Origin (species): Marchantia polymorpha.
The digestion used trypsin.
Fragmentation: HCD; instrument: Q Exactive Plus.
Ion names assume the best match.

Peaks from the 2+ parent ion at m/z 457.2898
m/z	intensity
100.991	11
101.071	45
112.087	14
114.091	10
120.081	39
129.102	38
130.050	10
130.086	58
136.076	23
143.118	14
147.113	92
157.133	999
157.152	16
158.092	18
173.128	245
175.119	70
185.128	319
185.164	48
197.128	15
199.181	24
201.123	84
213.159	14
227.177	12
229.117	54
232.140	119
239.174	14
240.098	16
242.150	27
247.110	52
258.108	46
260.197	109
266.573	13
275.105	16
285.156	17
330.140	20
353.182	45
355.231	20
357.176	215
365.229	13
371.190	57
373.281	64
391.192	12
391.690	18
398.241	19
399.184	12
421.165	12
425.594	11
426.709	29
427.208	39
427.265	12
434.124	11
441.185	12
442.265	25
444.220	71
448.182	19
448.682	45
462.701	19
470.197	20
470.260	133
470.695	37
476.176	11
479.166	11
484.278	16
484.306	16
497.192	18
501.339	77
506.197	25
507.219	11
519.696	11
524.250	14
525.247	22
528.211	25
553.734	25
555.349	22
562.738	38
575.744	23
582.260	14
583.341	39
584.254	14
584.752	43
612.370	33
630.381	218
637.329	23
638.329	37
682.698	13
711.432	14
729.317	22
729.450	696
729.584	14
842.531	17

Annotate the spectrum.
147.11 y1 +K
260.20 y2 +L
373.28 y3 +L
501.34 y4 +Q
630.38 y5 +E
729.45 y6 +V
365.23 y6++
842.53 y7 +I
185.13 b2 +AI
129.10 y1-H2O
130.09 y1-NH3
612.37 y5-H2O
157.13 a2
185.16 int. IV-CO
199.18 int. LL-CO
201.12 int. VE-CO
213.16 int. IV
227.18 int. LL
229.12 int. VE
240.10 int. EQ-H2O
242.15 int. QL
258.11 int. EQ
353.18 int. EQL-H2O
355.23 int. QLL
357.18 int. VEQ
371.19 int. EQL
470.26 int. IVEQ
484.28 int. EQLL
101.07 Imm-Q

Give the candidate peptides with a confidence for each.
AIVEQLLK
Estimated probability: 0.99
Other candidates: none

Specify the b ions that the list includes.
b2.